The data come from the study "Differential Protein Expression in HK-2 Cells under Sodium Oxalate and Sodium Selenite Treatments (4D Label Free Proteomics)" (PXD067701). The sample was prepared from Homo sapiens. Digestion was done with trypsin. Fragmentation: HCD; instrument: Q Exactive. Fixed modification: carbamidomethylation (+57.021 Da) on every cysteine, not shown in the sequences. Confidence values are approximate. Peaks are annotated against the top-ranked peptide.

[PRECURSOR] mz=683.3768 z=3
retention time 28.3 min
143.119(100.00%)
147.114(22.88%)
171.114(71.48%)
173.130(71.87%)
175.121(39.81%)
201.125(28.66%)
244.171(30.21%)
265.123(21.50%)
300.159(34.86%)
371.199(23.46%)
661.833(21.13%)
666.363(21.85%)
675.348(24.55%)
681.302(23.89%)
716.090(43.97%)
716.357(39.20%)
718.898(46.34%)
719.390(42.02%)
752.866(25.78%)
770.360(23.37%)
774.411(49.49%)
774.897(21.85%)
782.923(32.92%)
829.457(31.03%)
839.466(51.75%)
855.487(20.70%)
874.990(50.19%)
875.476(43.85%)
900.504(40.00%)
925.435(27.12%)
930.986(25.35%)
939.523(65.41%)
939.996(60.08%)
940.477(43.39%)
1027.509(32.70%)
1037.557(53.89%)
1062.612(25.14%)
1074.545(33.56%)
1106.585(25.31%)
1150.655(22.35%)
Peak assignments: 143.119 a2, 171.114 b2, 939.523 y17(2+), 1037.557 y9, 839.466 y15(2+), 874.990 y16(2+), 774.411 y14-NH3(2+), 718.898 y13(2+), 900.504 y8, 175.121 y1, 300.159 b3, 782.923 y14(2+), 829.457 y7, 930.986 y17-NH3(2+), 371.199 b4, 1150.655 y10, 666.363 y12-H2O(2+)
Possible peptides:
1) AVEALQSQALHATSQQPLR, confident, 99%
PTMs: none | Chemical formula: C87H146N28O29 | Calculated mass: 2047.0811 Da | Precursor error: +13.4 ppm | From protein: Septin-8 (SEPTIN8, Q92599) | Location: 404-422 | Cleavage: one end was not made by the enzyme | Residues whose order the peaks leave open: A1-V2, S7-A9, T13-L18